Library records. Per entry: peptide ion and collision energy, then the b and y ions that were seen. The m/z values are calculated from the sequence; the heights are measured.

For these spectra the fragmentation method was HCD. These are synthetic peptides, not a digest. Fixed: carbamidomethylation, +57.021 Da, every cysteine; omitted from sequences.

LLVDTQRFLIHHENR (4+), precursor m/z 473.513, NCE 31
175.1190,3% y(1)
227.1754,12% b(2)
278.1353,19% y(4)^2
289.1619,10% y(2)
346.6648,18% y(5)^2
403.2068,3% y(6)^2
418.2045,10% y(3)
484.2603,19% y(11)^3
522.6025,17% y(12)^3
533.2831,1% y(8)^2
542.3184,1% b(5)
555.2634,29% y(4)
555.6254,100% y(13)^3
593.3201,31% y(14)^3
611.3336,2% y(9)^2
675.3629,2% y(10)^2
692.3223,12% y(5)
725.8867,10% y(11)^2
783.4002,30% y(12)^2
805.4064,3% y(6)
832.9344,5% y(13)^2
973.5466,12% b(8)
1086.6306,3% b(9)

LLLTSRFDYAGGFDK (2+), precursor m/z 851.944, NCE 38
147.1128,69% y(1)
227.1754,100% b(2)
262.1397,79% y(2)
409.2082,18% y(3)
466.2296,11% y(4)
523.2511,30% y(5)
594.2882,13% y(6)
684.4403,12% b(6)
757.3515,18% y(7)
795.4016,14% y(14)^2
946.5356,84% b(8)
1109.5990,16% b(9)
1180.6361,11% b(10)
1237.6576,11% b(11)
1262.5801,10% y(11)
1294.6790,36% b(12)
1363.6277,17% y(12)
1441.7474,8% b(13)
1476.7118,13% y(13)
1556.7744,26% b(14)

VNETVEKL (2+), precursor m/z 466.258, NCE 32
132.1019,49% y(1)
214.1186,55% b(2)
260.1969,71% y(2)
343.1612,13% b(3)
389.2395,61% y(3)
488.3079,40% y(4)
589.3555,47% y(5)
718.3981,57% y(6)
832.4411,100% y(7)

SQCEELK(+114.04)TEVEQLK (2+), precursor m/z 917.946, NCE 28
147.1128,15% y(1)
216.0979,45% b(2)
260.1969,21% y(2)
376.1285,30% b(3)
388.2554,16% y(3)
505.1711,17% b(4)
517.2980,38% y(4)
616.3665,24% y(5)
634.2137,32% b(5)
724.3221,5% b(11)^2
745.4091,35% y(6)
747.2978,18% b(6)
810.4009,59% y(12)^2
846.4567,100% y(7)
874.4302,7% y(13)^2
989.4357,30% b(7)
1088.5946,79% y(8)
1201.6787,60% y(9)
1219.5260,6% b(9)
1318.5944,12% b(10)
1330.7213,37% y(10)
1447.6370,6% b(11)
1459.7639,25% y(11)
1619.7946,18% y(12)

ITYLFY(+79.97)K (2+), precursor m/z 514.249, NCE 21
215.1390,51% b(2)
378.2024,7% b(3)
390.1425,4% y(2)
407.1828,17% y(5)^2
457.7066,7% y(6)^2
491.2864,4% b(4)
537.2109,27% y(3)
650.2949,25% y(4)
813.3583,100% y(5)
914.4059,32% y(6)

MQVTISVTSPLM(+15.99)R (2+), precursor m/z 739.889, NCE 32
175.1190,7% y(1)
260.1064,100% b(2)
359.1747,22% b(3)
460.2224,12% b(4)
510.2813,1% y(9)^2
532.2912,11% y(4)
573.3065,2% b(5)
619.3232,12% y(5)
720.3709,30% y(6)
759.4069,1% b(7)
819.4393,12% y(7)
906.4713,48% y(8)
1019.5554,16% y(9)
1120.6030,23% y(10)
1219.6715,15% y(11)

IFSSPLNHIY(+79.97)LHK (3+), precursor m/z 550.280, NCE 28
147.1128,12% y(1)
261.1598,17% b(2)
284.1717,4% y(2)
502.7393,4% y(7)^2
607.8077,68% y(9)^2
640.2855,4% y(4)
651.3237,15% y(10)^2
694.8397,100% y(11)^2
753.3695,4% y(5)
768.3740,49% y(12)^2
890.4284,11% y(6)
1004.4713,9% y(7)